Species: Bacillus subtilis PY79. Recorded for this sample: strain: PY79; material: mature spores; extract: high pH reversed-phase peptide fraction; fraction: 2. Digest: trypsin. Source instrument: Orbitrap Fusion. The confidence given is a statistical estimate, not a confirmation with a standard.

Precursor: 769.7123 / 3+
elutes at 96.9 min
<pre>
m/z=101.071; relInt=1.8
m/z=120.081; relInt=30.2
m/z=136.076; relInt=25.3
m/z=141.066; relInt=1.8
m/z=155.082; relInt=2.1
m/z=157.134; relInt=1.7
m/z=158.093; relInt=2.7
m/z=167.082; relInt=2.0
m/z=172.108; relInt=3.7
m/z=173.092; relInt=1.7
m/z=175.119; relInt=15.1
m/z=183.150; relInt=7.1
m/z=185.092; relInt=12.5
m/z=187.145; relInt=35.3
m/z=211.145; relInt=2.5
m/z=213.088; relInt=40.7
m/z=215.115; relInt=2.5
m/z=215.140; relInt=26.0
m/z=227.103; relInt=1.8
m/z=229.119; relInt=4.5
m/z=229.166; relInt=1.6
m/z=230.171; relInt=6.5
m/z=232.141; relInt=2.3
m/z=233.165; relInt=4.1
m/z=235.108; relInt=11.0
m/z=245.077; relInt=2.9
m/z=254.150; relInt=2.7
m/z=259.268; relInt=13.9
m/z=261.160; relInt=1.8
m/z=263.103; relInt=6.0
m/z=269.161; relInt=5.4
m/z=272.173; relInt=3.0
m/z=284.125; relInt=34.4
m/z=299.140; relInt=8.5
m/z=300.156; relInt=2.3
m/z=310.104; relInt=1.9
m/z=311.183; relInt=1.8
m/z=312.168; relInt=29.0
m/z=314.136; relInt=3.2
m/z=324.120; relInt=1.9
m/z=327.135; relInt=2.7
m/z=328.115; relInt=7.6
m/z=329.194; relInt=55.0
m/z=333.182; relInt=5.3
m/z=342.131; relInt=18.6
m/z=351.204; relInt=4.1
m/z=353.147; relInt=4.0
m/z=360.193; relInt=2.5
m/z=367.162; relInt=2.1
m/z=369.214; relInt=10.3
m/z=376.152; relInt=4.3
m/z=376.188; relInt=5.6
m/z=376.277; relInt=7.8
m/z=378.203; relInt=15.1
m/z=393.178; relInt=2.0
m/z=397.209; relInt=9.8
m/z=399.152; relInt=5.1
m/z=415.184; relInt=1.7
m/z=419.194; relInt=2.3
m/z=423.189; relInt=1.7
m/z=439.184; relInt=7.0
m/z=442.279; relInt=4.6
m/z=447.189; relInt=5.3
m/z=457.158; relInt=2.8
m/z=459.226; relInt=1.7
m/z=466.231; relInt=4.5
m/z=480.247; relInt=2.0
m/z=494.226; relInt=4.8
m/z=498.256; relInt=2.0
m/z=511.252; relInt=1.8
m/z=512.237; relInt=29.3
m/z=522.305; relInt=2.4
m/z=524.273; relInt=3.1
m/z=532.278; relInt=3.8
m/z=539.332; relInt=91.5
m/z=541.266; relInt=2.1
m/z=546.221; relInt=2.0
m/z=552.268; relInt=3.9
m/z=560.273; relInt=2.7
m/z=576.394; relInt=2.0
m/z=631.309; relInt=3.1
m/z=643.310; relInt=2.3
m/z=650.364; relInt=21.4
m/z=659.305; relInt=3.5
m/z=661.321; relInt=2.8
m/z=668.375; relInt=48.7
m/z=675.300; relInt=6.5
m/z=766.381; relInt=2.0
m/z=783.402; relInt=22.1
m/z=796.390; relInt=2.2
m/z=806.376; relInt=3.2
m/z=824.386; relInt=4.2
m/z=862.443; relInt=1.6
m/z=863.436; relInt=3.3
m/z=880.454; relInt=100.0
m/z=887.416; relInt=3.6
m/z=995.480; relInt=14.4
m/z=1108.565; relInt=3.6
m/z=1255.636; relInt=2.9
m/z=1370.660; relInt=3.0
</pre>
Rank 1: TLYYPDAIDFLDPDEPIPGR (very high)
Calculated mass: 2306.1107 Da
Explained intensity: 85%
Cleavages seen: 16 of 19
From protein: Uncharacterized FAD-linked oxidoreductase YvdP (yvdP, O06997)
Residues: 282-301
Protein's organism: Bacillus subtilis
Precursor neutral mass: 2306.115 Da
Stretches of unproven order: T1-L2, P5-A7
Matched peaks:
175.119 y1
232.141 y2
329.194 y3
442.279 y4
539.332 y5
668.375 y6
783.402 y7
880.454 y8
995.480 y9
1108.565 y10
1255.636 y11
1370.660 y12
215.140 b2
378.203 b3
541.266 b4
824.386 b7
158.093 y1-NH3
215.115 y2-NH3
311.183 y3-H2O
312.168 y3-NH3
522.305 y5-NH3
650.364 y6-H2O
766.381 y7-NH3
862.443 y8-H2O
863.436 y8-NH3
360.193 b3-H2O
806.376 b7-H2O
187.145 a2
796.390 a7
155.082 PG internal
183.150 PI-CO internal
185.092 PD-CO internal
211.145 PI internal
213.088 PD internal
227.103 EP internal
229.119 ID internal
233.165 FL-CO internal
235.108 DF-CO internal
245.077 DE internal
261.160 FL internal
263.103 DF internal
284.125 PDA internal
299.140 YY-CO internal
300.156 DAI internal
324.120 PDE-H2O internal
327.135 YY internal
328.115 DPD internal
342.131 PDE internal
376.152 YPD internal
376.188 IDF internal
397.209 PDAI internal
415.184 DAID internal
439.184 PDEP internal
447.189 YPDA internal
457.158 DPDE internal
512.237 PDAID internal
552.268 PDEPI internal
659.305 PDAIDF internal
120.081 immonium F
136.076 immonium Y